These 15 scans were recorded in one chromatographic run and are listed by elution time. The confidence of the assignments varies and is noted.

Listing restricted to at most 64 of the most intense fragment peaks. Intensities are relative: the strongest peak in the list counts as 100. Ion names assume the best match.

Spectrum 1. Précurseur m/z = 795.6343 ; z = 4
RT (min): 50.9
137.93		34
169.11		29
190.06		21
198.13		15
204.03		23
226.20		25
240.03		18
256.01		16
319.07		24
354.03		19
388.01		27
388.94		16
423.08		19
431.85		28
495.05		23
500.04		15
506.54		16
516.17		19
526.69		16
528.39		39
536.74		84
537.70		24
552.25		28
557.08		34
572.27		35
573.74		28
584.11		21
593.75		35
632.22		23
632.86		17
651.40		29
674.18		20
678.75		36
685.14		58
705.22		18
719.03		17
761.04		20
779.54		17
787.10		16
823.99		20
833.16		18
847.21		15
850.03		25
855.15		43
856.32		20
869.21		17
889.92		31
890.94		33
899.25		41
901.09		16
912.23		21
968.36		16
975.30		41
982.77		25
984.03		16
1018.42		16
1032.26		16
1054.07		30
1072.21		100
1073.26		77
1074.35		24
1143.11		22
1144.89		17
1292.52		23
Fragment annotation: y2 at 204.03; y5 at 516.17; y10 at 975.30; y11 at 1072.21; y11²⁺ at 536.74; y12²⁺ at 572.27; y19²⁺ at 912.23; b16²⁺ at 899.25; b20²⁺ at 1054.07; y4 or b3-H2O at 388.01; y11+i at 1073.26
First choice: M[+15.9949]EEGGRDK[+43.0058]APVQPQQSPAAAPGGTDEKPSGK
Assignment confidence: 0.35
Other contenders: [+43.0058]-M[+15.9949]EEGGRDKAPVQPQQSPAAAPGGTDEKPSGK, 0.25
The peaks do not settle the modification site.

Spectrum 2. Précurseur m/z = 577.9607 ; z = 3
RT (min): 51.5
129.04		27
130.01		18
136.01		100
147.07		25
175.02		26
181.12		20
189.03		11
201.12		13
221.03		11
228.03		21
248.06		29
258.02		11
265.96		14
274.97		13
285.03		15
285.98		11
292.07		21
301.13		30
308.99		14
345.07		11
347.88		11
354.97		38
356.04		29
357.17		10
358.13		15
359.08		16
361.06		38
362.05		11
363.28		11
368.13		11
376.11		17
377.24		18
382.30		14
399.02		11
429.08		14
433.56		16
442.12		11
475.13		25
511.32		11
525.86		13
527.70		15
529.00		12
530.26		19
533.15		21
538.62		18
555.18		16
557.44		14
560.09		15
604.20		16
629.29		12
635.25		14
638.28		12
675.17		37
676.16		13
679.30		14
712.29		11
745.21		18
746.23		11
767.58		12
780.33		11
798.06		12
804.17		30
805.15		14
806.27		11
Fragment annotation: y1 at 147.07; y2 at 248.06; y3 at 376.11; y4 at 475.13; y5 at 604.20; y6 at 675.17; y7 at 804.17; y11²⁺ at 635.25; b2 at 292.07; b10²⁺ at 629.29; y1-H2O at 129.04; y3-H2O at 358.13; immonium Y at 136.01; y6+i at 676.16; y7+i at 805.15
First choice: YQK[+43.0058]HQSLEAEVQTK
Assignment confidence: 0.75
Other contenders: [+43.0058]-YQKHQSLEAEVQTK, 0.10
The peaks do not settle the modification site.

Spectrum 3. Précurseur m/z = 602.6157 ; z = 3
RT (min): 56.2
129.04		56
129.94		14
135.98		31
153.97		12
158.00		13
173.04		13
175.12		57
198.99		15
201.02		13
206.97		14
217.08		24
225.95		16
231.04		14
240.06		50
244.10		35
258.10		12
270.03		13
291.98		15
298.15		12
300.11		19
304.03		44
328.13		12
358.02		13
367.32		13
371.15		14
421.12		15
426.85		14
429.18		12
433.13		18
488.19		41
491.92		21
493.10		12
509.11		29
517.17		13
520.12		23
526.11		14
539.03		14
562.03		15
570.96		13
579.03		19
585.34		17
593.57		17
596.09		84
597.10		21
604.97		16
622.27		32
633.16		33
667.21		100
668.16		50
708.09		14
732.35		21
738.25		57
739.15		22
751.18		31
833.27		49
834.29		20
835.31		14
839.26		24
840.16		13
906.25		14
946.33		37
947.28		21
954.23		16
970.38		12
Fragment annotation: y1 at 175.12; y2 at 304.03; y3 at 433.13; y3²⁺ at 217.08; y4 at 596.09; y5 at 667.21; y6 at 738.25; y7 at 839.26; y8 at 954.23; b4 at 509.11; b5 at 622.27; b6 at 751.18; b7²⁺ at 426.85; y1-NH3 at 158.00; b2-NH3 at 291.98; immonium Y at 135.98; y4+i at 597.10; y5+i at 668.16; y6+i at 739.15; y7+i at 840.16
First choice: [+43.0058]-KHEAIETDTAAYEER
Assignment confidence: 0.35
Other contenders: K[+43.0058]HEAIETDTAAYEER, 0.25
The peaks do not settle the modification site.

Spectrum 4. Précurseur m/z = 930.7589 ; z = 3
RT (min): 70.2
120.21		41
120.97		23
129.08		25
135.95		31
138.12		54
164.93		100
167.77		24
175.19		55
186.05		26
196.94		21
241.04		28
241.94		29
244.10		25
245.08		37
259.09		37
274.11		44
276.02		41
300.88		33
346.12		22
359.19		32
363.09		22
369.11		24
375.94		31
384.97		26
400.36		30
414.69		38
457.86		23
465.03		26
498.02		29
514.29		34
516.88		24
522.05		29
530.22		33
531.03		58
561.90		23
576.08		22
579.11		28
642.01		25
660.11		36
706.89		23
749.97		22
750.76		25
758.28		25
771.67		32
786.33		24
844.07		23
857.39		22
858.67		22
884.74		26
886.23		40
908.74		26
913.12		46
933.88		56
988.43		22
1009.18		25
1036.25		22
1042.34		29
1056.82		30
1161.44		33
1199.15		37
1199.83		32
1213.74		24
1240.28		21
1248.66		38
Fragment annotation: y4 at 531.03; y5 at 660.11; y10 at 1199.15; y13²⁺ at 749.97; y16²⁺ at 913.12; y22²⁺ at 1213.74; b3 at 363.09; y1-H2O at 129.08; y6-NH3 at 758.28; y2 or b2 at 276.02; b23-H2O²⁺ or y23-H2O²⁺ at 1248.66; immonium F at 120.21
First choice: FQSADETGQDLVNANHEASDEVREK as its M+1 isotope
Assignment confidence: 0.70

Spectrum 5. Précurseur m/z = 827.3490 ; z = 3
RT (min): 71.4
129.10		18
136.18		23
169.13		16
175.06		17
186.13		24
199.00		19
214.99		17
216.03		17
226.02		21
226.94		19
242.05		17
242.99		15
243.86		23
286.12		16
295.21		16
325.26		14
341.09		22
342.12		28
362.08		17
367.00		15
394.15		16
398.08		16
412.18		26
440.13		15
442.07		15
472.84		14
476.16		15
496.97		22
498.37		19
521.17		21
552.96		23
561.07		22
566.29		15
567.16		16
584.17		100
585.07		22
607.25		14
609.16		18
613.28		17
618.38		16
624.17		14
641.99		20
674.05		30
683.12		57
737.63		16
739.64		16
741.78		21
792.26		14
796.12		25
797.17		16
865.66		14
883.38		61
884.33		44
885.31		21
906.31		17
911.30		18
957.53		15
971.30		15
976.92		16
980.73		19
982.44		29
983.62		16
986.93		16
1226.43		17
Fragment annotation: none made
First choice: no reliable match

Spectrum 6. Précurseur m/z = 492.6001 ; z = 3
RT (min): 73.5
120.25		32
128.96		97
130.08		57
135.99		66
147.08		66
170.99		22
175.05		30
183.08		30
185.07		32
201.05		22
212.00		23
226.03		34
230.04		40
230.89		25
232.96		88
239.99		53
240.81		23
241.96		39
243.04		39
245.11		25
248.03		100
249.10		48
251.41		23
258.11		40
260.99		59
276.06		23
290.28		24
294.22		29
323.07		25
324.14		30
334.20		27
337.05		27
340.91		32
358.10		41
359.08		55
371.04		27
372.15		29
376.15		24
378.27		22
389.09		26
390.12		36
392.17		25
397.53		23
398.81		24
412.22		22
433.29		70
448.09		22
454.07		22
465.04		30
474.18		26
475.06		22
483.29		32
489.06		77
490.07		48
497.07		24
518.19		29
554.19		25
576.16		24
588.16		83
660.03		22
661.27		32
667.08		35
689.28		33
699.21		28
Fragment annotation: y1 at 147.08; y2 at 248.03; y3 at 376.15; y4 at 489.06; y4²⁺ at 245.11; y5 at 588.16; b2 at 260.99; b3 at 390.12; b4 at 518.19; y1-H2O at 128.96; a2 at 232.96
First choice: FLEQQNQVLQTK
Assignment confidence: 0.90

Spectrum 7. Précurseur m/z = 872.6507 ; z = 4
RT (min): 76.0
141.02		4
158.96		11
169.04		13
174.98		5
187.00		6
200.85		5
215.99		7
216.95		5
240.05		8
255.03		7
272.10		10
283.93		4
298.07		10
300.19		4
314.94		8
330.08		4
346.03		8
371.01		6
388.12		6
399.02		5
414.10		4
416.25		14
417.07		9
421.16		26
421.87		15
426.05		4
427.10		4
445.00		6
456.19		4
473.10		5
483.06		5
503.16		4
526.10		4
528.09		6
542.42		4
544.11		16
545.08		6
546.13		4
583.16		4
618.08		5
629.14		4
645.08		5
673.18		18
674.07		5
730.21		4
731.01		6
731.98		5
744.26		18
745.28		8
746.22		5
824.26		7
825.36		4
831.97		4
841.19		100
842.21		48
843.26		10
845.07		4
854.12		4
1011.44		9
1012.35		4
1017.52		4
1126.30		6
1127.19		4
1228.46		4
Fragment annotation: y1 at 174.98; y2 at 272.10; y4 at 416.25; y5 at 544.11; y6 at 673.18; y7 at 744.26; y8 at 841.19; y8²⁺ at 421.16; y10 at 1011.44; b2 at 187.00; b4 at 445.00; y2-NH3 at 255.03; y8-NH3 at 824.26; b2-H2O at 169.04; b3-H2O at 298.07; immonium W at 158.96; y5+i at 545.08; y6+i at 674.07; y7+i at 745.28; y8-NH3+i at 825.36; y8+i at 842.21; y10+i at 1012.35
First choice: VSEEAESQQQWDTSKGEQVSQN[+0.9840]GLPAEQGSPR
Assignment confidence: 0.80

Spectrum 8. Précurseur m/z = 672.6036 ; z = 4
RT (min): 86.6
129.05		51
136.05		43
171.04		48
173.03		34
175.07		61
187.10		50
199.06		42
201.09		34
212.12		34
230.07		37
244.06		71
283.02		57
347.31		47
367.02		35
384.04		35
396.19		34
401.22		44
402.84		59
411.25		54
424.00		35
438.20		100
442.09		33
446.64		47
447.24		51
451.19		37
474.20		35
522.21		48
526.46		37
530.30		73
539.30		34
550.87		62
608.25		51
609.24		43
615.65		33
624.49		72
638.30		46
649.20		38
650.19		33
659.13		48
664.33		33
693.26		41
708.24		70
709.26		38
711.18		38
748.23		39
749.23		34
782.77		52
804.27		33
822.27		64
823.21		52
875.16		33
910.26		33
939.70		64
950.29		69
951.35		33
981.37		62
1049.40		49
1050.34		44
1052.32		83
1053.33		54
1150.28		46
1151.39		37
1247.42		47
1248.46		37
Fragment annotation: y2 at 244.06; y9 at 910.26; y10 at 981.37; y11 at 1052.32; y15²⁺ at 748.23; b4 at 451.19; b5 at 522.21; b6 at 693.26; b6²⁺ at 347.31; b7²⁺ at 411.25; y1-H2O at 129.05; y7 or b14²⁺ at 711.18; y11+i at 1053.33
First choice: LEHAAK[+43.0058]QAAASATQTIAAAQHAASTPK
Assignment confidence: 0.80

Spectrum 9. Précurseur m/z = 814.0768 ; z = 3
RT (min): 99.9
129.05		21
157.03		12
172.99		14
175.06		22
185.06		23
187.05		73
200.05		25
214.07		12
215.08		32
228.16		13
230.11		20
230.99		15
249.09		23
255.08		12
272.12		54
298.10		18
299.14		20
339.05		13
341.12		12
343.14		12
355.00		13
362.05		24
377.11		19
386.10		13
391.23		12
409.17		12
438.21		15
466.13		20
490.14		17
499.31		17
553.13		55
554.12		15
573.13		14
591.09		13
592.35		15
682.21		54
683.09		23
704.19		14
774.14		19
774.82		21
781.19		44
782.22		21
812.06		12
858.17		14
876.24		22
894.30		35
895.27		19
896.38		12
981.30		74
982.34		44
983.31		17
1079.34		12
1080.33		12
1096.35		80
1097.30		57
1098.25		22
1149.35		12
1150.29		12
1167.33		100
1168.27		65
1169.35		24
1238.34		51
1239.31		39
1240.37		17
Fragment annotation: y1 at 175.06; y2 at 272.12; y3 at 409.17; y4 at 466.13; y5 at 553.13; y6 at 682.21; y7 at 781.19; y7²⁺ at 391.23; y8 at 894.30; y9 at 981.30; y10 at 1096.35; y11 at 1167.33; y12 at 1238.34; b2 at 215.08; b3 at 362.05; b5 at 591.09; b6 at 704.19; b8 at 876.24; y1-H2O at 157.03; y10-NH3 at 1079.34; b5-H2O at 573.13; b8-H2O at 858.17; a2 at 187.05; y5+i at 554.12; y6+i at 683.09; y7+i at 782.22; y8+i at 895.27; y9+i at 982.34; y10+i at 1097.30; y11+i at 1168.27; y12+i at 1239.31
First choice: TLM[+15.9949]TQIDGVNLAAN[+0.9840]SLVESGHPR
Assignment confidence: 0.90

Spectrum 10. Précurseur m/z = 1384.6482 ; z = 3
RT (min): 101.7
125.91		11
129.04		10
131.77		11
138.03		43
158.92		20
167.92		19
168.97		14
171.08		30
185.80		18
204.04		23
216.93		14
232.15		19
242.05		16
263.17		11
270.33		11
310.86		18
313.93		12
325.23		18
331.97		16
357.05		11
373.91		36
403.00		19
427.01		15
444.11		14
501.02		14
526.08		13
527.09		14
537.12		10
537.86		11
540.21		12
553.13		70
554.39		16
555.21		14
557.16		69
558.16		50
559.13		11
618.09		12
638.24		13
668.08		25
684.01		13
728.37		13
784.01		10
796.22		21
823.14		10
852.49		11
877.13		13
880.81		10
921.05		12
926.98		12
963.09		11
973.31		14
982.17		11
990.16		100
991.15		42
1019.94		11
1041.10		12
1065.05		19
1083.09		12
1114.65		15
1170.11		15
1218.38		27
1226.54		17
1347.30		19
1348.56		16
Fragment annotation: y4 at 553.13; y5 at 668.08; y6 at 796.22; y8 at 990.16; y10 at 1218.38; y11 at 1347.30; y14²⁺ at 852.49; y15²⁺ at 880.81; b2 at 171.08; b3 at 242.05; y8-NH3 at 973.31; b20-H2O²⁺ at 1083.09; y8+i at 991.15
First choice: AVASEDM[+15.9949]PESLPEAEQLLQQHAGIKDEIDGHQDSYQR as its M+1 isotope
Assignment confidence: 0.85

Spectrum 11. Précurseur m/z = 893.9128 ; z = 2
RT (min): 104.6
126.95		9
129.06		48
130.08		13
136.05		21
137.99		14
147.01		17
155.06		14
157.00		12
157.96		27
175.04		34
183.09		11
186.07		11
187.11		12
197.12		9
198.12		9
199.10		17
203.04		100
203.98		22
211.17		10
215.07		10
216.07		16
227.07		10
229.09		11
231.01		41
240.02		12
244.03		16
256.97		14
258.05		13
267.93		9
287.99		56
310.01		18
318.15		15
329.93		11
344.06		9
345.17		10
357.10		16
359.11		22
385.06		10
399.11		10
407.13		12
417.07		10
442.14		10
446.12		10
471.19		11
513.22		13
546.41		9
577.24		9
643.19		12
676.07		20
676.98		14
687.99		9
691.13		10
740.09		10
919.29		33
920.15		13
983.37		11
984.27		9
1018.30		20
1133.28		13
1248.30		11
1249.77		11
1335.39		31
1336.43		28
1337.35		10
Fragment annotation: y1 at 175.04; y3 at 359.11; y5 at 577.24; y8 at 983.37; b2 at 231.01; b3 at 287.99; y1-H2O at 157.00; y1-NH3 at 157.96; a2 at 203.04; a5 at 446.12; a10 at 1018.30; immonium Y at 136.05
First choice: MVGVSDDVNEYAM[+15.9949]ALR as its M+1 isotope
Assignment confidence: 0.60

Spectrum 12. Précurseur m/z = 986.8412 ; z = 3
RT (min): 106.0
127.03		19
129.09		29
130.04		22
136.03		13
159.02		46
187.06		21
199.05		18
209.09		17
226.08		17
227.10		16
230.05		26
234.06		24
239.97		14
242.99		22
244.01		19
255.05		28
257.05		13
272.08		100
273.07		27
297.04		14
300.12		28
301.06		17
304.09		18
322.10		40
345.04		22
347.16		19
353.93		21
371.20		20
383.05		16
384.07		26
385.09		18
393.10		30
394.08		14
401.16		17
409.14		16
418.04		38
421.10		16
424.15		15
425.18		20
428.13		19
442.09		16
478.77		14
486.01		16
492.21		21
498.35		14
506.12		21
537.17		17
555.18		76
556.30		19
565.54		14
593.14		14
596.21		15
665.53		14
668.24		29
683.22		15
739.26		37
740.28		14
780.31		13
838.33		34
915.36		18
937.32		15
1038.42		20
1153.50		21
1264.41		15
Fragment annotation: none made
First choice: unassigned

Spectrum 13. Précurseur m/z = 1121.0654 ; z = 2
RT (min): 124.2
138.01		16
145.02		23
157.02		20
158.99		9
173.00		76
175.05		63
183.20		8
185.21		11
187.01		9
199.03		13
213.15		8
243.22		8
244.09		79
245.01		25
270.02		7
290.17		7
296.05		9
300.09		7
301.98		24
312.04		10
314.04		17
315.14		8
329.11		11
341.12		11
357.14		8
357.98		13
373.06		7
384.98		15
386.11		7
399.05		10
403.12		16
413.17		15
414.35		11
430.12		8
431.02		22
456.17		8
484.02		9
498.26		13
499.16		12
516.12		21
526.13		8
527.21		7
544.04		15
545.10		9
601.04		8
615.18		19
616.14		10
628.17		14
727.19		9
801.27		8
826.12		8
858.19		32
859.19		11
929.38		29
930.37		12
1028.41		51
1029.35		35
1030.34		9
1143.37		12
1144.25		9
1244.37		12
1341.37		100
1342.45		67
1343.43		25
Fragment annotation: y1 at 175.05; y2 at 290.17; y3 at 403.12; y4 at 516.12; y5 at 615.18; y7 at 801.27; y8 at 858.19; y9 at 929.38; y10 at 1028.41; y11 at 1143.37; y12 at 1244.37; y13 at 1341.37; b2 at 173.00; b3 at 244.09; b4 at 357.14; y1-H2O at 157.02; y4-H2O at 498.26; y6-NH3 at 727.19; b6-NH3 at 526.13; a2 at 145.02; a4 at 329.11; y5+i at 616.14; y8+i at 859.19; y9+i at 930.37; y10+i at 1029.35; y11+i at 1144.25; y13+i at 1342.45
First choice: TAAIN[+0.9840]ADELPTDVAGGEVLLDR
Assignment confidence: 0.40

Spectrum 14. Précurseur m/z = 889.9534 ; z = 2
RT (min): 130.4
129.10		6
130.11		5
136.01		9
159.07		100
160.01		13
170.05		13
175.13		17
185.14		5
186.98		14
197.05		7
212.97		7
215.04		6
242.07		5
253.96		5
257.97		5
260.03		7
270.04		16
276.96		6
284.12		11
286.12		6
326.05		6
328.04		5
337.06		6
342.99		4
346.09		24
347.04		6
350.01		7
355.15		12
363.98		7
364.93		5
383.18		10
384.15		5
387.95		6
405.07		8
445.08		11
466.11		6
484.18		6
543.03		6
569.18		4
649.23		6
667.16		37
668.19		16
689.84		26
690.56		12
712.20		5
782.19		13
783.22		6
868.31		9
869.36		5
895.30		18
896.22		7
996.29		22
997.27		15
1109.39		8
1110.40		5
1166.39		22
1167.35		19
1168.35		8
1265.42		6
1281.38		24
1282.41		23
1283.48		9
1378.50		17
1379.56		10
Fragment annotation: y1 at 175.13; y3 at 405.07; y5 at 667.16; y6 at 782.19; y7 at 895.30; y8 at 996.29; y9 at 1109.39; y10 at 1166.39; y11 at 1281.38; y12 at 1378.50; y12²⁺ at 689.84; b2 at 215.04; y2-H2O at 286.12; y3-NH3 at 387.95; y5-H2O at 649.23; b2-H2O at 197.05; a2 at 186.98; immonium Y at 136.01; immonium W at 159.07; y5+i at 668.19; y7+i at 896.22; y9+i at 1110.40; y10+i at 1167.35; y11+i at 1282.41; y12+i at 1379.56
First choice: ITWPN[+0.9840]GLTLDYVTER
Assignment confidence: 0.90

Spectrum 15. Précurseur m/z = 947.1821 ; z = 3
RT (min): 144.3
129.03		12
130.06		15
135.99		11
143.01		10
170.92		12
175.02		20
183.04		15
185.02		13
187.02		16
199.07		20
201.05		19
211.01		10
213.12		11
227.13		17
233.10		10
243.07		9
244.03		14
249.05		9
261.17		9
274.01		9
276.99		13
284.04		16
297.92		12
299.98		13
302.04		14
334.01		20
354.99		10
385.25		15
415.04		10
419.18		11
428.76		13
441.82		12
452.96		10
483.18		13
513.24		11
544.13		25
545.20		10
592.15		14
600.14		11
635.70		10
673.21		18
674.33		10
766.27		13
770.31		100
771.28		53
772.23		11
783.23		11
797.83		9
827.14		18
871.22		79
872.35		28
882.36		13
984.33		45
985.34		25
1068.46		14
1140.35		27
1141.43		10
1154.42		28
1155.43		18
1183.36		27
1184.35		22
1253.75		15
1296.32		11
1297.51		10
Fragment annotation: y1 at 175.02; y4²⁺ at 244.03; y5 at 544.13; y6 at 673.21; y7 at 770.31; y8 at 871.22; y9 at 984.33; y11 at 1154.42; b6 at 783.23; b7 at 882.36; b7²⁺ at 441.82; b9 at 1068.46; b10 at 1183.36; b10²⁺ at 592.15; b11 at 1296.32; b6-NH3 or b20³⁺ at 766.27; y5+i at 545.20; y6+i at 674.33; y7+i at 771.28; y8+i at 872.35; y9+i at 985.34; y11+i at 1155.43; b10+i at 1184.35; b11+i at 1297.51
First choice: LRDINK[+43.0058]VADDLLFEGLLTPEGAQIR
Assignment confidence: 0.90

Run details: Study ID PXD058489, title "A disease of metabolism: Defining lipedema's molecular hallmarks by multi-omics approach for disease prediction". Material from Homo sapiens was analysed. Digest: trypsin. Analysis was carried out on Orbitrap Fusion Lumos. Fragment m/z values are accurate only to about 0.5.